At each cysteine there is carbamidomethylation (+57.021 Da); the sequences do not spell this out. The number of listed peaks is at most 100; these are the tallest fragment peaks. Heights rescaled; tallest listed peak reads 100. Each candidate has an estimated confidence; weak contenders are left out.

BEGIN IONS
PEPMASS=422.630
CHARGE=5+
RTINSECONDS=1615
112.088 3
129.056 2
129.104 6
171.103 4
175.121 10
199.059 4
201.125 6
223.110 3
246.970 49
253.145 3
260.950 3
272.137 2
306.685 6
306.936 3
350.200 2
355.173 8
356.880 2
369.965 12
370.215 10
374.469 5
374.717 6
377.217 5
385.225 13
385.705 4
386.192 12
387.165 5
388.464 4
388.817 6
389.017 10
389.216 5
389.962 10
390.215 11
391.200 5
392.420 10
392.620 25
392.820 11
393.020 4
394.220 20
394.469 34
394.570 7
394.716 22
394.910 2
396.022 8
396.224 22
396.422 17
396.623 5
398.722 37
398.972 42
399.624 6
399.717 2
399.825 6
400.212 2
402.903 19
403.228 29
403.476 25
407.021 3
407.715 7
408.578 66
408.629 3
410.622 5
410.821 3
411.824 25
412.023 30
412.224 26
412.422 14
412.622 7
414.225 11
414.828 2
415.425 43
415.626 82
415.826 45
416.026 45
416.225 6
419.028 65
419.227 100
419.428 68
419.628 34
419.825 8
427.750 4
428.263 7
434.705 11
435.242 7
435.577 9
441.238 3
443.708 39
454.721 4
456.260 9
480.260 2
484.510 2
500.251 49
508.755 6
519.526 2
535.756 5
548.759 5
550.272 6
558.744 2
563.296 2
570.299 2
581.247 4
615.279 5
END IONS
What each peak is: 175.121 = y1 +R; 391.200 = y3 +SE; 427.750 = y7 2+; 456.260 = y8 2+ +G; 408.578 = y10 3+ +RR; 399.624 = y16 5+; 385.225 = b3 +DLR; 500.251 = b4 +D; 615.279 = b5 +D; 386.192 = b6 2+ +R; 443.708 = b7 2+ +D; 400.212 = b9 3+ +RR; 370.215 = y6-H2O 2+; 434.705 = b7-H2O 2+; 201.125 = a2; 419.028 = parent-H2O 5+; 419.227 = parent-NH3 5+; 387.165 = int(RDD); 112.088 = immonium R-NH3; 399.825 = y16 5+ M+1; 419.428 = parent-NH3 5+ M+1; 419.628 = parent-NH3 5+ M+2; 419.825 = parent-NH3 5+ M+3
Suggested sequence: DLRDDRDRRGPPLRSER, probability 99%
PTMs: none
Formula: C84H145N35O29
Theoretical neutral mass: 2108.0947 Da
Backbone bonds with an ion: 10 of 16
Source protein: Eukaryotic translation initiation factor 3 subunit A (EIF3A, Q14152)
Position in protein: 1288-1304
Species: Homo sapiens
Neutral mass: 2108.114 Da
Order not shown by the fragments: L2-R3, P11-R14, S15-E16

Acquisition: The origin of the sample is Homo sapiens. The protease here was trypsin. For these spectra the fragmentation method was HCD.